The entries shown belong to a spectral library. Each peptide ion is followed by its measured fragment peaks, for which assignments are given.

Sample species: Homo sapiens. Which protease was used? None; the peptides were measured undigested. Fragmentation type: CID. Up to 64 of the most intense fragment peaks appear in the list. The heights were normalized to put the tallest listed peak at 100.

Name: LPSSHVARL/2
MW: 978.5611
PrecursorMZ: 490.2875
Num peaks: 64
151.098 2
151.105 2
151.127 9
151.137 13
151.145 2
151.152 1
151.159 2
151.167 2
178.247 7
185.092 4
193.818 2
227.175 2
256.128 5
263.231 2
280.165 2 b3-H2O
298.187 2 y5++
353.678 2
359.240 4 y3
362.683 4
376.214 6 y7-H2O++
385.219 4 y7++
389.198 1
390.739 3
394.729 2
398.202 5
400.982 3
401.983 8
407.738 1
412.248 7
418.994 2
419.996 9
424.741 5 b8++
433.745 29 y8++
442.599 2
449.109 3
451.271 2
458.308 5 y4
459.785 4
460.278 4
468.265 2
468.790 100
471.753 2
471.793 5
472.182 2
472.277 4
472.339 2
473.139 5
508.783 2
576.984 2
595.366 4 y5
598.606 1
609.296 2
619.382 1
627.311 6
647.347 2
682.399 5 y6
706.350 2
724.362 17
751.402 5
752.408 9 y7-NH3
765.384 2
769.432 7 y7
780.471 3
795.406 2
Match confidence: almost certain, 99%

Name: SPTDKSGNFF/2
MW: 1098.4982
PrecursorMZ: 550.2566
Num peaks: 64
151.128 10
151.136 25
166.086 10 y1
178.240 7
178.250 13
185.092 14 b2
219.134 14
239.095 16
295.103 10
313.155 30 y2
369.121 21
401.167 18 b4
406.170 7 int SGNF
440.203 9
440.700 13
441.195 9
443.141 15
449.209 57 y8-H2O++
450.199 41
453.720 17
458.214 21 y8++
458.712 37 b9-H2O++
459.205 52 b9-NH3++
461.954 7
463.754 14
467.235 25
467.717 30 b9++
476.240 79
485.247 29
496.278 19
506.743 32 y9++
509.727 26
509.765 15
510.735 81
514.288 87
519.775 14
523.728 7
523.774 7
529.263 19 b5
529.780 14
531.811 7
532.247 11
532.740 23
532.782 94
533.190 9
571.252 9 y5
587.298 100
615.337 8
699.349 20 y6
700.343 7
750.346 7
762.434 11
770.329 7 b8-NH3
787.361 29 b8
814.374 38 y7
848.485 8
882.451 45
897.413 30 y8-H2O
915.421 59 y8
917.402 8 b9-NH3
934.428 39 b9
967.309 9
969.483 10
994.427 15
Match confidence: almost certain, 99%

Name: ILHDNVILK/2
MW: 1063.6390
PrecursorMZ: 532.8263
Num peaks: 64
151.098 4
151.106 3
151.114 4
151.121 4
151.129 27
151.140 18
151.147 4
151.163 4
151.170 3
178.242 11
178.252 5
221.084 6
229.154 14
235.172 3
239.095 11
260.196 3 y2
295.102 4
306.171 3
335.699 4
364.235 5 b3
369.123 13
419.743 94 y7++
427.230 9
442.253 4
465.229 5
465.723 4
466.688 7
476.286 13 y8++
488.764 4
489.582 4
493.182 7
493.242 5
505.247 4
509.121 3
513.788 3
514.254 8
514.293 4
550.745 8
572.286 8
579.294 3
586.394 4 y5
598.312 4
640.373 3
641.564 3
659.356 5
670.388 3
684.842 100
685.275 4
692.376 6 b6
701.422 20 y6
705.406 3
723.352 3
728.573 4
732.420 4
768.512 3
769.423 5
804.472 9
838.478 21 y7
860.424 3
883.502 6
918.539 4 b8
932.376 3
942.647 3
945.425 3
Match confidence: almost certain, 98%